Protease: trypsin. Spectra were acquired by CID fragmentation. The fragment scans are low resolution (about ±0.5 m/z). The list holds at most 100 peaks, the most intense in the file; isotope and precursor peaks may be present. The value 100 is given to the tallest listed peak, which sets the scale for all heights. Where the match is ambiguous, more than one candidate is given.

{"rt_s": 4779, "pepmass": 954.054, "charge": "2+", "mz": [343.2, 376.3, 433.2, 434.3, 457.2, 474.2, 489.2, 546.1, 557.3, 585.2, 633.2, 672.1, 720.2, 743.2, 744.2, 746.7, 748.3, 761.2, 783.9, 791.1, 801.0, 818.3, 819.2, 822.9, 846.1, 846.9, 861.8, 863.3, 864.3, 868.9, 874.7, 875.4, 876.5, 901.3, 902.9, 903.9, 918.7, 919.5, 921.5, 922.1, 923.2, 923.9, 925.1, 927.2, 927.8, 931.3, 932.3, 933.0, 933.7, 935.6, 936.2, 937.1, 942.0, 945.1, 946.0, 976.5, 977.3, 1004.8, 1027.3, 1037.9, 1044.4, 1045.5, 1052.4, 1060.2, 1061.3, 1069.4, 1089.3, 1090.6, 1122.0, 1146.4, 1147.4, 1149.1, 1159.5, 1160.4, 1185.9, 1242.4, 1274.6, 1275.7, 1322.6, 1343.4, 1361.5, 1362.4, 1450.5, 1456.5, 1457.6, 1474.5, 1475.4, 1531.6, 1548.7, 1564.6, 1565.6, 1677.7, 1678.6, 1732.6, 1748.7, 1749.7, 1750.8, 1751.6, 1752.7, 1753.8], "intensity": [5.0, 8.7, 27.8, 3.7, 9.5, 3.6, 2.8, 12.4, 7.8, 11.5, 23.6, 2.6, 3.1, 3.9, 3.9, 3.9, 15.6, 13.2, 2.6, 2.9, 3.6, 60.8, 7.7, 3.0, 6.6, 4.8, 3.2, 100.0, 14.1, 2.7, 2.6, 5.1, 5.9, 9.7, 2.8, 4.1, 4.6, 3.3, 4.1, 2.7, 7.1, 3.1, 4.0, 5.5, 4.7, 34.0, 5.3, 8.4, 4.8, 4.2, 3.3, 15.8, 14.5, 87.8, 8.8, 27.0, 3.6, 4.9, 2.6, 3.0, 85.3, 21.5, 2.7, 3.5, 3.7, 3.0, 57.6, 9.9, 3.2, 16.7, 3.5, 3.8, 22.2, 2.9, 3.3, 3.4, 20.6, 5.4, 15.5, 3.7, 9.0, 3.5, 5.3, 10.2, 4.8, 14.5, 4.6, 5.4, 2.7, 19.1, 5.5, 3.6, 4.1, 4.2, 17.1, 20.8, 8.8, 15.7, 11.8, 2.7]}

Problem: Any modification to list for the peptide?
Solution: Yes, the peptide has a TMT 6/10/11-plex tag on the N-terminus and a TMT 6/10/11-plex tag on K13.

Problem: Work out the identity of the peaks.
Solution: 376.3 is y1, 433.2 is y2, 546.1 is y3, 633.2 is y4, 761.2 is y5, 818.3 is y6, 931.3 is y7, 1044.4 is y8, 1159.5 is y9, 1322.6 is y10, 1450.5 is y11, 1564.6 is y12, 343.2 is b1, 457.2 is b2, 585.2 is b3, 748.3 is b4, 863.3 is b5, 976.5 is b6, 1089.3 is b7, 1146.4 is b8, 1274.6 is b9, 1361.5 is b10, 1474.5 is b11, 1531.6 is b12, 743.2 is y5-H2O, 1027.3 is y8-NH3, 846.1 is b5-NH3, 1343.4 is b10-H2O, 1456.5 is b11-H2O, 557.3 is a3, 720.2 is a4, 945.1 is prec-H2O++, 434.3 is y2 iso1, 819.2 is y6 iso1, 864.3 is b5 iso1, 932.3 is y7 iso1, 977.3 is b6 iso1, 1045.5 is y8 iso1, 1147.4 is b8 iso1, 1160.4 is y9 iso1, 1275.7 is b9 iso1, 1362.4 is b10 iso1, 1475.4 is b11 iso1, 1565.6 is y12 iso1

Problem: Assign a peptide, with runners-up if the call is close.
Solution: [TMT6plex]-LNQYDLLGQSIGK[TMT6plex]
Certainty: 99%